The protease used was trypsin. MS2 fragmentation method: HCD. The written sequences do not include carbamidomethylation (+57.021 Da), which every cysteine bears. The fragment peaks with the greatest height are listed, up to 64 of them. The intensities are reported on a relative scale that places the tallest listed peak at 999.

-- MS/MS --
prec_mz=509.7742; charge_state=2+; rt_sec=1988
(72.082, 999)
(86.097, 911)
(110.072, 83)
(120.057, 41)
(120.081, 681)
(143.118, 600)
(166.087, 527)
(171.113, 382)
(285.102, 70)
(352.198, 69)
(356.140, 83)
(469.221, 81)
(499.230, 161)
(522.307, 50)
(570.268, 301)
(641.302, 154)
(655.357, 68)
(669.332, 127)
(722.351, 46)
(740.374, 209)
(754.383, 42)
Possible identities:
  VATIHM[+15.9949]AIF	firm, 99%
Modifications: oxidation on M6
Elemental formula: C47H75N11O12S
Calculated mass: 1017.5317 Da
Precursor error: +2.1 ppm
Intensity explained: 87%
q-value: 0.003
Species: Bacillus subtilis
Ion assignments: {"imm(V)": 72.082, "imm(L/I)": 86.097, "imm(H)": 110.072, "imm(F)": 120.081, "a2": 143.118, "y1": 166.087, "b2": 171.113, "int(HM[+15.9949])": 285.102, "int(TIH)": 352.198, "int(HM[+15.9949]A)": 356.140, "int(IHM[+15.9949]A)": 469.221, "b5": 522.307, "b6": 669.332, "b7-H2O": 722.351, "b7": 740.374}